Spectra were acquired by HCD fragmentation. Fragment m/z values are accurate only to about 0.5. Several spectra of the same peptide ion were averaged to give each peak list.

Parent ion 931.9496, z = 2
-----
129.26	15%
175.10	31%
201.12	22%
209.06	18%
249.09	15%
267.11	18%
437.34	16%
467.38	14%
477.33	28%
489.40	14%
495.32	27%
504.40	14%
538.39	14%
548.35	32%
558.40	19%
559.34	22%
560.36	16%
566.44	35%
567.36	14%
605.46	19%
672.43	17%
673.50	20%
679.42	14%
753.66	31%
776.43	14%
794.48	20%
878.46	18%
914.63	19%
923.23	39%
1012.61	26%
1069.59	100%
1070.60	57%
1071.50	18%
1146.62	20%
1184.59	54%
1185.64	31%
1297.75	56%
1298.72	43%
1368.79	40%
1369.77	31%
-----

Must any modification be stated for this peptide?
None to report.

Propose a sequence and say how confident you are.
EVEHALDGPFYTTLDR
Conf.: almost certain, 99%

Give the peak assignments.
175.10 → y(1)
201.12 → a(2)
467.38 → a(4)
477.33 → b(4)-H2O
495.32 → b(4)
504.40 → y(4)
538.39 → a(5)
548.35 → b(5)-H2O or b(10)^2
566.44 → b(5)
567.36 → b(5) isotope
605.46 → y(5)
679.42 → b(6)
753.66 → y(13)^2
776.43 → b(7)-H2O
794.48 → b(7)
923.23 → precursor-H2O^2
1012.61 → y(8)
1069.59 → y(9)
1070.60 → y(9) isotope
1184.59 → y(10)
1185.64 → y(10) isotope
1297.75 → y(11)
1298.72 → y(11) isotope
1368.79 → y(12)
1369.77 → y(12) isotope

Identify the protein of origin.
Acyclic sesquiterpene synthase (TPS1, Q84ZW8), residues 211 to 226.